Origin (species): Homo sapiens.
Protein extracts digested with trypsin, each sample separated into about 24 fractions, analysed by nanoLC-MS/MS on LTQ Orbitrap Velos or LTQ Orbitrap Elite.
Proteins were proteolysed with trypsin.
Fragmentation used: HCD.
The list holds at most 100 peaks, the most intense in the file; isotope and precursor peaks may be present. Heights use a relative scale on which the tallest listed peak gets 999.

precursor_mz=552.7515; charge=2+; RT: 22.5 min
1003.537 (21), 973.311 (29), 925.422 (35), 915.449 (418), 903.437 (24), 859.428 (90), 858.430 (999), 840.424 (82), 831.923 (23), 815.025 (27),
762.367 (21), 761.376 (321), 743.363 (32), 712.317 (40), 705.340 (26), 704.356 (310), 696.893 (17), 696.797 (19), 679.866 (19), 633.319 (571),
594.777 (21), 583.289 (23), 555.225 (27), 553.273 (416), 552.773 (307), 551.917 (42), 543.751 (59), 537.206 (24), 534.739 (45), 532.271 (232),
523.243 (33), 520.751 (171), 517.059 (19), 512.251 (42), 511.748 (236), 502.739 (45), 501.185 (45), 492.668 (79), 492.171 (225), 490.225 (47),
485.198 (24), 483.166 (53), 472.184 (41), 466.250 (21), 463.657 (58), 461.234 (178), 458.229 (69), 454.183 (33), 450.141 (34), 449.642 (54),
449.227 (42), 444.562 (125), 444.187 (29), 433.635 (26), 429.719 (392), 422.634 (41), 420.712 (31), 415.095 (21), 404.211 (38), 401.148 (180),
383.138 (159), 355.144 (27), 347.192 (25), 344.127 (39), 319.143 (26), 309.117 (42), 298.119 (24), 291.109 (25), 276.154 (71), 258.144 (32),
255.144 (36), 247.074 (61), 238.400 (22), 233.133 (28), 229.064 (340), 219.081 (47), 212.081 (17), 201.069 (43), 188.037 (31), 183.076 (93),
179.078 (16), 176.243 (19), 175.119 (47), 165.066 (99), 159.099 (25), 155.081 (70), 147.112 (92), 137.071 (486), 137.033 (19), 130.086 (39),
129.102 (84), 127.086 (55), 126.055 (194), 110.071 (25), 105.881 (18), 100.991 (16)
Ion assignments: y1 +K at 147.112 | y2 +E at 276.154 | y3 +A at 347.192 | y4 +G at 404.211 | y5 +G at 461.234 | y6 +A at 532.271 | y7 +T at 633.319 | y8 +A at 704.356 | y9 +G at 761.376 | y10 +P at 858.430 | y10²⁺ at 429.719 | y11 +G at 915.449 | y11²⁺ at 458.229 | b2 +(ac)-M(ox)G at 247.074 | b3 +P at 344.127 | b4 +G at 401.148 | b5 +A at 472.184 | y1-H2O at 129.102 | y1-NH3 at 130.086 | y2-H2O at 258.144 | y9-H2O at 743.363 | y10-H2O at 840.424 | y10-H2O²⁺ at 420.712 | y11-H2O²⁺ at 449.227 | b2-CH4SO at 183.076 | b2-H2O at 229.064 | b4-H2O at 383.138 | b6-H2O at 555.225 | a2 at 219.081 | a5 at 444.187 | precursor-CH4SO²⁺ at 520.751 | precursor-H2O²⁺ at 543.751 | int. GP-CO at 127.086 | int. GP at 155.081 | y10 isotope at 859.428
Proposed peptide: (ac)-M(ox)GPGATAGGAEK
Reliability: very high
Lower-ranked matches: none found
Theoretical neutral mass: 1103.4917 Da | Share of listed intensity explained: 60% | Backbone bonds with an ion: 11 of 11 | From protein: Ras-related protein Rab-1A (RAB1A, P62820) | Residues: 176-187 | Species: Homo sapiens | Neutral mass: 1103.488 Da